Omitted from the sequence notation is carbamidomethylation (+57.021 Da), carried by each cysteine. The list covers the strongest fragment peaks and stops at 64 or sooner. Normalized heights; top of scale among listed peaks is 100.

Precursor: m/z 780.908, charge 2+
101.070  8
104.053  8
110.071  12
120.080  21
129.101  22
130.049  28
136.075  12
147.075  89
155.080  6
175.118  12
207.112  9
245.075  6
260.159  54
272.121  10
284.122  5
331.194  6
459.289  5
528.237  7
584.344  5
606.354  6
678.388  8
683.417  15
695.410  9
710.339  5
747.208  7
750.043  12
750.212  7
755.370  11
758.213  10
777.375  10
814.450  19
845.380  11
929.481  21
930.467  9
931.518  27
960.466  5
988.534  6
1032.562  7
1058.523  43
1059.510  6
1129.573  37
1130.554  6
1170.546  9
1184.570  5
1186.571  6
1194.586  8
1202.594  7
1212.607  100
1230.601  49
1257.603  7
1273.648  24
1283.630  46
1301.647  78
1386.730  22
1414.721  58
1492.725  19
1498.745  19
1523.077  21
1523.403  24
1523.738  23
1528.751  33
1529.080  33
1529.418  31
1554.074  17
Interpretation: LVRSQVMDEATALQ
Assignment confidence: very high, 99%
Other possibilities: nothing close
Theoretical neutral mass: 1559.7977 Da
Intensity explained: 57%
Backbone bonds with an ion: 9 of 13
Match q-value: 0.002
Protein's organism: Mus musculus
Fragment assignments: y1 at 147.08 | y2 at 260.16 | y3 at 331.19 | b5 at 584.34 | b6 at 683.42 | b7 at 814.45 | b8 at 929.48 | b9 at 1058.52 | b10 at 1129.57 | b11 at 1230.60 | b12 at 1301.65 | b13 at 1414.72 | y1-NH3 at 130.05 | b11-H2O at 1212.61 | b12-H2O at 1283.63 | a12 at 1273.65 | a13 at 1386.73 | int DE at 245.08 | imm. Q at 101.07 | imm. M at 104.05

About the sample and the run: Derived from Mus musculus. Digestion: none; peptides measured without protease treatment. Acquisition instrument: Q Exactive.